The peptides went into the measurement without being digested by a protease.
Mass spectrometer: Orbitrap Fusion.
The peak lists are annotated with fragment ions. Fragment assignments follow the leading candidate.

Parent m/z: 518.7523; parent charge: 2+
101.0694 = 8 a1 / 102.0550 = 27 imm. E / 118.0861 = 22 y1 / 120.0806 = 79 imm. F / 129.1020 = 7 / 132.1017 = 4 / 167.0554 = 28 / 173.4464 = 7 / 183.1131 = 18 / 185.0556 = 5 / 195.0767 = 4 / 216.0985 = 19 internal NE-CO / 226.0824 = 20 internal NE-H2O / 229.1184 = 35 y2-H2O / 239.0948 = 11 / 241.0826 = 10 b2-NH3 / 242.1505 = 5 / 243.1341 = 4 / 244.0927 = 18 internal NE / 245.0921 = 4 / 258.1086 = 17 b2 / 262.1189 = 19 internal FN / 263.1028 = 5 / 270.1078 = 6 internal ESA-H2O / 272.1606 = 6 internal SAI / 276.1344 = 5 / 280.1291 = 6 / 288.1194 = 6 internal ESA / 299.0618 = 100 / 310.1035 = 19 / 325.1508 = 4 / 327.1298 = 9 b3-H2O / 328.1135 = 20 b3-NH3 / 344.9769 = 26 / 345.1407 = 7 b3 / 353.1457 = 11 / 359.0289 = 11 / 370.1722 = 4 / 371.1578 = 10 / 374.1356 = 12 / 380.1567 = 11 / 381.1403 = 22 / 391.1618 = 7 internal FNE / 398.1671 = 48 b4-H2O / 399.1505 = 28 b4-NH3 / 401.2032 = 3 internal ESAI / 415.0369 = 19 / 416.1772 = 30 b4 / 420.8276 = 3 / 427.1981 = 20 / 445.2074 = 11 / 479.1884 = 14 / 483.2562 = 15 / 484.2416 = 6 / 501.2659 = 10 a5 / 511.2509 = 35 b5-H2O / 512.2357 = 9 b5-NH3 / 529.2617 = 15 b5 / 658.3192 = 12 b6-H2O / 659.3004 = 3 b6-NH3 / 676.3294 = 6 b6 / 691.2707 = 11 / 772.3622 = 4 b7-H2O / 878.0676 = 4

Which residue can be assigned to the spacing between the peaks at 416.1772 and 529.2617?
Gap: 113.0845 | Match: leucine or isoleucine (L/I) | Residue mass: 113.0841

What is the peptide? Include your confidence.
QESAIFNEV (99%)

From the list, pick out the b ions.
b2, b3, b4, b5 and b6.